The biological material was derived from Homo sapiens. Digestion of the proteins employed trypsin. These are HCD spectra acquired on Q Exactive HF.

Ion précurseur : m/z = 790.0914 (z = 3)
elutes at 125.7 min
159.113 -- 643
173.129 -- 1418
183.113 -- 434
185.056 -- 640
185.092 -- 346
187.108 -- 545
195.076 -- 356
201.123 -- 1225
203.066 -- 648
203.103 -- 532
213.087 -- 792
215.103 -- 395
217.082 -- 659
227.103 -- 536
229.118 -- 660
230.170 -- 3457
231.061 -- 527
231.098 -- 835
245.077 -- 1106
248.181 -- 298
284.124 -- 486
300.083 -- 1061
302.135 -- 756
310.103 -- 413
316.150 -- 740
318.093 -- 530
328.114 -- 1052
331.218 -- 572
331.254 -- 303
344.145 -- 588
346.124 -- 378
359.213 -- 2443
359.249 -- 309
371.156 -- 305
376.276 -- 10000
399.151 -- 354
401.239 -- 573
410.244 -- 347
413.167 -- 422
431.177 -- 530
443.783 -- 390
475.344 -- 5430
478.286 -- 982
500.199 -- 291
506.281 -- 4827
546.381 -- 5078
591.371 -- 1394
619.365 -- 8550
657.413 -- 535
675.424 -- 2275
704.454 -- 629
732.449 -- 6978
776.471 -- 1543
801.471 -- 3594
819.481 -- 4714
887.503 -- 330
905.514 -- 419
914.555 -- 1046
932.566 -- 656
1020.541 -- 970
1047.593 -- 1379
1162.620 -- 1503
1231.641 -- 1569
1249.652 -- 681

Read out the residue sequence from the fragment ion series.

The neutral mass calculated from the precursor m/z 790.0914 and charge 3+ is 2367.252 Da.

Start at 19.018 (water plus a proton) and follow the y series from the C-terminus:
y1 376.276: +357.258 = K(+229.16)
y2 475.344: +99.068 = V
y3 546.381: +71.037 = A
y4 675.424: +129.043 = E
y5 776.471: +101.047 = T
y6 905.514: +129.043 = E
y7 1020.541: +115.027 = D
Final y -> MH+: 1347.72 = a gap (residues unknown)

b-ion ladder, read starting at the N-terminus, from a single proton (1.007):
b1 359.213: +358.206 = E with the terminal +229.16
b2 506.281: +147.068 = F
b3 619.365: +113.084 = L/I
b4 732.449: +113.084 = L/I
b5 819.481: +87.032 = S
b6 932.566: +113.085 = L/I
b7 1047.593: +115.027 = D
b8 1162.620: +115.027 = D
b9 1249.652: +87.032 = S

From b 1249.652, y 1020.541 and the neutral mass: 99.07 = V

Assigned peptide (+229.16)-EFLLSLDDSVDETEAVK(+229.16), theoretical mass 2367.246 Da. The masses do not tell L from I, so that choice is not read from the ladders.

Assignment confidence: almost certain, 99%
Peak annotations: 159.113: int(SV-CO) | 173.129: int(LS-CO) | 183.113: int(LS-H2O) | 185.056: int(DS-H2O) | 187.108: int(SV) | 201.123: int(LS) | 203.066: int(DS) | 203.103: int(ET-CO) | 213.087: int(ET-H2O) | 215.103: int(VD) | 217.082: int(DE-CO) | 229.118: int(LD) | 230.170: cleaved tag | 231.061: int(DD) | 231.098: int(ET) | 245.077: int(DE) | 284.124: int(DSV-H2O) | 300.083: int(DDS-H2O) | 302.135: int(DSV) | 316.150: int(SLD) | 318.093: int(DDS) | 328.114: int(DET-H2O) | 331.218: a1 | 344.145: int(LDD) | 346.124: int(DET) | 359.213: b1 | 359.249: y1-NH3 | 376.276: y1 | 431.177: int(SLDD) | 475.344: y2 | 478.286: a2 | 506.281: b2 | 546.381: y3 | 591.371: a3 | 619.365: b3 | 657.413: y4-H2O | 675.424: y4 | 704.454: a4 | 732.449: b4 | 776.471: y5 | 801.471: b5-H2O | 819.481: b5 | 887.503: y6-H2O | 905.514: y6 | 914.555: b6-H2O | 932.566: b6 | 1020.541: y7 | 1047.593: b7 | 1162.620: b8 | 1231.641: b9-H2O | 1249.652: b9